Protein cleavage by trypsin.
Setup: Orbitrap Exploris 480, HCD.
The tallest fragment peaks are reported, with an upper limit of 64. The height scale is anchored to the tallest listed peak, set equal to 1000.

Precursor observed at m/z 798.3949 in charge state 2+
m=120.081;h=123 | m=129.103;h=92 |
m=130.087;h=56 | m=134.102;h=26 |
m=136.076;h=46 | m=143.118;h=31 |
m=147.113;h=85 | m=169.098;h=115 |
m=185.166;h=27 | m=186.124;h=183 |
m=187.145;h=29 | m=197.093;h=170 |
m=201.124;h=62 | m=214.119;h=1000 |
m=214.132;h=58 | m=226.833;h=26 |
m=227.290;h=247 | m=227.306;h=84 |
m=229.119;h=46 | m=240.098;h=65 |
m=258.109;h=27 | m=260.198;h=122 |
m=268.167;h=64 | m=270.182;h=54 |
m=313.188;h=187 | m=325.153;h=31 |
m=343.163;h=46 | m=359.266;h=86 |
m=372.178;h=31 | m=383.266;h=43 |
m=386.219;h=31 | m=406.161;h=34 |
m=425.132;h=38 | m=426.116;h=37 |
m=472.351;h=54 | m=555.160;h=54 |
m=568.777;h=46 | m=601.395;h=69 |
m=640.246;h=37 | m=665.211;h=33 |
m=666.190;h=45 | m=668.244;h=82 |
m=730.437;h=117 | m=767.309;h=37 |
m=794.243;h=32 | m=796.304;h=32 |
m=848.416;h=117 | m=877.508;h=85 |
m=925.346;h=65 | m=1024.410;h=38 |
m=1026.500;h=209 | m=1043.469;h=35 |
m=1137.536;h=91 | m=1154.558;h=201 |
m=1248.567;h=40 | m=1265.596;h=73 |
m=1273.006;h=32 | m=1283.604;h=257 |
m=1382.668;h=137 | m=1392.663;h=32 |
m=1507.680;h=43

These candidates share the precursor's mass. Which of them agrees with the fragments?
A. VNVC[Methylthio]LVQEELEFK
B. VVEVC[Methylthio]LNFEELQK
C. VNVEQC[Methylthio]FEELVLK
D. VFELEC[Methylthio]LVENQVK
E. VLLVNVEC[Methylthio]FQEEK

VNVEQC[Methylthio]FEELVLK, listed as C. Looking at matched b and y ions, we get 5 for A, 1 for B, 13 for C, 2 for D and 1 for E.

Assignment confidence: secure
What each peak is: 214.119 (b2), 1283.604 (y10), 1026.500 (y8), 1154.558 (y9), 313.188 (b3), 186.124 (a2), 197.093 (b2-NH3), 1382.668 (y11), 120.081 (F immonium), 260.198 (y2), 730.437 (y6), 129.103 (y1-H2O), 1137.536 (y9-NH3), 359.266 (y3), 147.113 (y1), 877.508 (y7), 1265.596 (y10-H2O), 601.395 (y5), 240.098 (int EQ-H2O), 201.124 (int VE-CO), 130.087 (y1-NH3), 472.351 (y4), 555.160 (int C[Methylthio]FEE), 343.163 (int NVE), 568.777 (y9-H2O++), 229.119 (int VE), 425.132 (int QC[Methylthio]F), 426.116 (int C[Methylthio]FE), 406.161 (int FEE), 325.153 (int NVE-H2O), 372.178 (int EEL), 258.109 (int EQ)